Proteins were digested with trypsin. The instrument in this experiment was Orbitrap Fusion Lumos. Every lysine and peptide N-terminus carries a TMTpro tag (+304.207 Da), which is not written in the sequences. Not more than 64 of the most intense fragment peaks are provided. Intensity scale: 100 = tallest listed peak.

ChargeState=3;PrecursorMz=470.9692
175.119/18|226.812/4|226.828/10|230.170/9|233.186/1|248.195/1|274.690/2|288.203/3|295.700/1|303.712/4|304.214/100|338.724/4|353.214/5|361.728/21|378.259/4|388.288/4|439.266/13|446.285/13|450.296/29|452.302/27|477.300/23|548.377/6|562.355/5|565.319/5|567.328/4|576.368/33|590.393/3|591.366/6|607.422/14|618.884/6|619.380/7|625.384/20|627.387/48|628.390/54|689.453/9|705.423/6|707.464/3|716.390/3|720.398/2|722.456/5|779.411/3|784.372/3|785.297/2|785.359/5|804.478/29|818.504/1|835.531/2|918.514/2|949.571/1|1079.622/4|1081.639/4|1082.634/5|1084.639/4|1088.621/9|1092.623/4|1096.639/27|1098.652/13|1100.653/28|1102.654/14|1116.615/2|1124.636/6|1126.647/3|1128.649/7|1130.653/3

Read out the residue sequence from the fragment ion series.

The precursor is at m/z 470.9692, its charge is 3+, and its neutral mass is 1409.886 Da.

y series | from C-terminus | start H2O + H+ (19.018):
y1 175.119: +156.101 = R
y2 607.422: +432.303 = K(+304.21)
y4 835.531: +228.109 = a gap (could be D + L/I, or E + V, or M + P, in either order)
MH+ minus the last y ion: 575.36 = a stretch of undetermined residues

Here is the b series, read from the N-terminus and starting from a proton (1.007):
b2 477.300: +476.293 = a gap (could be A + T, after taking off the terminal +304.21, in either order)
b3 576.368: +99.068 = V
b4 689.453: +113.085 = L/I
b5 804.478: +115.025 = a gap consistent with D
From the last b ion to the whole peptide (MH+ - H2O): 588.40 = a gap (could be K(+304.21) + R, in either order)

So far the sequence reads {476.293}VL{115.025}KR, with masses in place of the unread parts. Leu and Ile weigh the same, so both are written L.

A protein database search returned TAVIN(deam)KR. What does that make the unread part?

476.293 = (tmtpro)-TA (calculated 476.292)
115.025 = N(deam) (calculated 115.027)
Whole peptide: calculated 1409.885 Da, measured 1409.886.

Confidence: 98%
What each peak is:
m/z 175.119: y1+
m/z 295.700: y2-NH3++
m/z 304.214: y2++
m/z 353.214: y3-NH3++
m/z 361.728: y3++
m/z 477.300: b2+
m/z 548.377: a3+
m/z 576.368: b3+
m/z 590.393: y2-NH3+
m/z 607.422: y2+
m/z 689.453: b4+
m/z 705.423: y3-NH3+
m/z 804.478: b5+
m/z 818.504: y4-NH3+
m/z 835.531: y4+